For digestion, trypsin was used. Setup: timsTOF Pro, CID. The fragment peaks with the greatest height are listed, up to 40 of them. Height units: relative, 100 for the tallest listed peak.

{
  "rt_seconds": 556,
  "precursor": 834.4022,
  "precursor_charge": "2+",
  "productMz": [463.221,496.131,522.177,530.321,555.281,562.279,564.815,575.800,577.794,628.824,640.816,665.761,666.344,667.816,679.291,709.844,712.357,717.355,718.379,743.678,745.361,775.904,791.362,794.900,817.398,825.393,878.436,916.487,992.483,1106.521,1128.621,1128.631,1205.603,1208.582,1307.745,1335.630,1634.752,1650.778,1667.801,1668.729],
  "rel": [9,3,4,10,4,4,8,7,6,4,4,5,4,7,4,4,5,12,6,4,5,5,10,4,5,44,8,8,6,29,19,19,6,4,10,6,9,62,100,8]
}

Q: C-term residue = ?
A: Lysine (K)

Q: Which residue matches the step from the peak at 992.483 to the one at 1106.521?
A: The observed gap, 114.038, agrees with the residue mass of asparagine (N), 114.043.

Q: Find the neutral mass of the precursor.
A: Subtract 1.00728 from the m/z and multiply the result by 2: 1666.790 Da.

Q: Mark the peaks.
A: y5 530.321 | y8 +NSM[+15.9949] 878.436 | y9 +N 992.483 | y10 +N 1106.521 | y11 +V 1205.603 | y12++ +E 667.816 | y13++ +V 717.355 | b4 463.221 | b5 +V 562.279 | prec-H2O++ 825.393 | prec 1667.801

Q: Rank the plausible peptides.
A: AYVEVNNNSM[+15.9949]LNVGK (99%)

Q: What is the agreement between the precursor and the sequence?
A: The deviation from the calculated m/z of 834.4065 is -5.2 ppm.